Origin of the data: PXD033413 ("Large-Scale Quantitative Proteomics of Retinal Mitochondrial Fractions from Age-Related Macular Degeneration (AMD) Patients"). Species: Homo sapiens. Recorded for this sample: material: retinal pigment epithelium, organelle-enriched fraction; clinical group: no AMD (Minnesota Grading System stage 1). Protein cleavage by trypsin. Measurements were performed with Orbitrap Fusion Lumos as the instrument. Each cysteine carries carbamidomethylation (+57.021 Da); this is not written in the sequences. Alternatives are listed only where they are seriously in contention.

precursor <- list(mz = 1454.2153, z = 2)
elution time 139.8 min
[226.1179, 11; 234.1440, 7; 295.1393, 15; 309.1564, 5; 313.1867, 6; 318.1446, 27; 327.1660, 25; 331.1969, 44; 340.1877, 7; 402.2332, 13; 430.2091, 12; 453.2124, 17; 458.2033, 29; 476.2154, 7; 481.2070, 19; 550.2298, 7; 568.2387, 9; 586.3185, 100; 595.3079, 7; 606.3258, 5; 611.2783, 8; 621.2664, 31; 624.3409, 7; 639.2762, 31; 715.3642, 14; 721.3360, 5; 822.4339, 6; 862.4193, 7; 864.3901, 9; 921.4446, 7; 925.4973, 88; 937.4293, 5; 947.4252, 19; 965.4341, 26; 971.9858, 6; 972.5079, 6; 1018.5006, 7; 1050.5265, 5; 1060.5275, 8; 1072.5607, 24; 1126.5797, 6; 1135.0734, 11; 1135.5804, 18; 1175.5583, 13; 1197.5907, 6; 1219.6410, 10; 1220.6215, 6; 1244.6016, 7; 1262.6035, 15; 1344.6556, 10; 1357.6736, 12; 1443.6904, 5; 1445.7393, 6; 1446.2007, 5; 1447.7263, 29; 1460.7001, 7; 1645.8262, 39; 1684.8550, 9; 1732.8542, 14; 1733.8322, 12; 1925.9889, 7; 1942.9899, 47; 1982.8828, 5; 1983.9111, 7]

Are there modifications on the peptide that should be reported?
Nope.

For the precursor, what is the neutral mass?
The calculation (m/z − 1.00728) × 2 returns 2906.416 Da.

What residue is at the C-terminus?
Lysine (K)

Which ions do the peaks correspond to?
y2 234.1440 | y3 331.1969 | y4 402.2332 | y6 586.3185 | y7 715.3642 | y9 925.4973 | y10 1072.5607 | y11 1219.6410 | y13 1447.7263 | y15 1645.8262 | y16 1732.8542 | y18 1942.9899 | y21²⁺ 1135.0734 | b3 318.1446 | b4 481.2070 | b5 568.2387 | b6 639.2762 | b8 864.3901 | b9 965.4341 | b12 1262.6035 | b14 1460.7001 | y3-H2O 313.1867 | b5-H2O 550.2298 | b6-H2O 621.2664 | b9-H2O 947.4252 | b12-H2O 1244.6016 | a4 453.2124 | a6 611.2783 | internal-PQ 226.1179 | internal-PQT-H2O 309.1564 | internal-PQT 327.1660 | internal-PLE 340.1877 | internal-PLEPSA 595.3079 | internal-PTPMFF 721.3360 | y21²⁺+i 1135.5804

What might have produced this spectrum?
1) PGYYSAPQTPLSPTPMFFPLEPSAPSK (secure, 99%)

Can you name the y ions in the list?
y2, y3, y4, y6, y7, y9, y10, y11, y13, y15, y16, y18 and y21.

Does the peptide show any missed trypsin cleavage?
No missed cleavages.

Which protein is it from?
Bestrophin-1 (BEST1, O76090), residues 462 to 488.

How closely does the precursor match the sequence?
The deviation from the calculated m/z of 1454.2173 is -1.4 ppm.